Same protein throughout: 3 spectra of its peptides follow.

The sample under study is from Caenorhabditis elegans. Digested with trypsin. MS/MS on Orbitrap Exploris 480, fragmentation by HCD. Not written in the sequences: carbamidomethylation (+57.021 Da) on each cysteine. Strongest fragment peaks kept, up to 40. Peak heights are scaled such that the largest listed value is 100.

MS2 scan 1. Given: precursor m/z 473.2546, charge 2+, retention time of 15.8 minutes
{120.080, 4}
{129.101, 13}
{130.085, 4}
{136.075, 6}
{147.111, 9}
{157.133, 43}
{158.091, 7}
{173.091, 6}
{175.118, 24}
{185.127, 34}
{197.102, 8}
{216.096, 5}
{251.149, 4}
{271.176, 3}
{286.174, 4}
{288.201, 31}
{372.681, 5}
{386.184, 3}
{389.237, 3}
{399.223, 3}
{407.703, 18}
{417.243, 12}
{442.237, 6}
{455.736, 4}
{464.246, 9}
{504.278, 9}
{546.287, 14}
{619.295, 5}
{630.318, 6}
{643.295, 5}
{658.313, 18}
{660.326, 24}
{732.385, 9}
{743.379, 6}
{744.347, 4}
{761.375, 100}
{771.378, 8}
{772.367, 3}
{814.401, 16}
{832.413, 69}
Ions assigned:
175.118 y1 +R
288.201 y2 +I
417.243 y3 +E
546.287 y4 +E
660.326 y5 +N
761.375 y6 +T
832.413 y7 +A
185.127 b2 +IA
286.174 b3 +T
771.378 b7
158.091 y1-NH3
271.176 y2-NH3
643.295 y5-NH3
744.347 y6-NH3
372.681 y6-NH3 2+
814.401 y7-H2O
407.703 y7-H2O 2+
157.133 a2
464.246 p-H2O 2+
173.091 internal AT
216.096 internal TN
Peptide candidates:
1) IATNEEIR (confidence 0.99)

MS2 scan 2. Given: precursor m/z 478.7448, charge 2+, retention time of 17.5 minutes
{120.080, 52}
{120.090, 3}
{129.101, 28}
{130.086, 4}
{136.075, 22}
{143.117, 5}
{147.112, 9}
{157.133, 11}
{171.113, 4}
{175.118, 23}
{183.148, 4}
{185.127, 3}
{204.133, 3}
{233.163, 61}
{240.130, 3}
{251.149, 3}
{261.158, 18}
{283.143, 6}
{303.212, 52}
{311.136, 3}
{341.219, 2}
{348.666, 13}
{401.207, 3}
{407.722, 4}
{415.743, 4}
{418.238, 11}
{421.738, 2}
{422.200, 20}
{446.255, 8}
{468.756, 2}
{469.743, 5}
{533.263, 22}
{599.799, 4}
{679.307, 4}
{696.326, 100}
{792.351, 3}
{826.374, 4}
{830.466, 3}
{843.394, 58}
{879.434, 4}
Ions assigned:
175.118 y1 +R
303.212 y2 +K
418.238 y3 +D
533.263 y4 +D
696.326 y5 +Y
348.666 y5 2+
843.394 y6 +F
422.200 y6 2+
261.158 b2 +IF
401.207 y3-NH3
826.374 y6-NH3
233.163 a2
283.143 internal FY-CO
311.136 internal FY
120.080 imm. F
136.075 imm. Y
Peptide candidates:
1) IFYDDKR (confidence 0.99)

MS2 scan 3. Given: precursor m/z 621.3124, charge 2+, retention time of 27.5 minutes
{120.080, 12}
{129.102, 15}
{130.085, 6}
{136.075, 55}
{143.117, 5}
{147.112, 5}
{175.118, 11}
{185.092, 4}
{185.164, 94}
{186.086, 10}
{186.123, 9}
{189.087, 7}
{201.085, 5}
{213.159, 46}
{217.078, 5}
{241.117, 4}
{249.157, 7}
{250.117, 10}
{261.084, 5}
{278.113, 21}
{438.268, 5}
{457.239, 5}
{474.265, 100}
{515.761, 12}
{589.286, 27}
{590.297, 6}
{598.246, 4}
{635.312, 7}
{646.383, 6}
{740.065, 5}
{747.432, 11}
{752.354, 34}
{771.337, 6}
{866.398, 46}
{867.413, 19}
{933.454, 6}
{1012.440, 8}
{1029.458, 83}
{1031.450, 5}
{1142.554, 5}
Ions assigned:
175.118 y1 +R
474.265 y4 +PTT
589.286 y5 +D
752.354 y6 +Y
866.398 y7 +N
1029.458 y8 +Y
213.159 b2 +VI
457.239 y4-NH3
1012.440 y8-NH3
635.312 b5-H2O
185.164 a2
250.117 internal YN-CO
278.113 internal YN
136.075 imm. Y
Peptide candidates:
1) VIYNYDPTTR (confidence 0.99)

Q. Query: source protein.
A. Histone deacetylase 6 (hda-6, Q20296).

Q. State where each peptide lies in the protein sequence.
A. IFYDDKR (192-198), VIYNYDPTTR (388-397), IATNEEIR (477-484).

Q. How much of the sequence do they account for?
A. Of the 955 residues in the protein, the peptides cover 25, or 3%.